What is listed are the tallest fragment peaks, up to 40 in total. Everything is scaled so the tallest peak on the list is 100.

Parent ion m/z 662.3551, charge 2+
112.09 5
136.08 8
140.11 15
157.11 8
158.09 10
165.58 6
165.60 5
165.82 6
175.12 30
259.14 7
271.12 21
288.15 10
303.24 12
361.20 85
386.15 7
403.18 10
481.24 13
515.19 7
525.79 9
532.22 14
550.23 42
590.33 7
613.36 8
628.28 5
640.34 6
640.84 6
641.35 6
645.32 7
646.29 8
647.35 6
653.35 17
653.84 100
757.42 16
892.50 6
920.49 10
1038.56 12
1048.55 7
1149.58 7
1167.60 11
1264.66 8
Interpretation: RESSLK(prop)YQTR
Confidence in the match: high, 90%
Close rivals: -
Mods: propionylation on K6; Molecular formula: C56H94N18O19; Error: +1.0 ppm; Cleavages seen: 6 of 9; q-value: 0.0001; Protein match: Mitotic checkpoint protein BUB3 (BUB3, O43684); Taxon: Homo sapiens; Neutral mass: 1322.696 Da; Residues the ladder does not order: S3-K6
Interpreted peaks: imm(R-NH3) at 112.09, imm(Y) at 136.08, y1-H2O at 157.11, y1-NH3 at 158.09, y1 at 175.12, y2-NH3 at 259.14, p-H2O++ at 653.35, p-NH3++ at 653.84, b6 at 757.42, b7 at 920.49, y8 at 1038.56, b8 at 1048.55, b9 at 1149.58, y9 at 1167.60

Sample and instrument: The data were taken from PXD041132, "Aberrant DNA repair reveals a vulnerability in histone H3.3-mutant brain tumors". The sample derives from Homo sapiens. Cleaved with trypsin. Acquisition details: instrument Q Exactive HF, fragmentation HCD.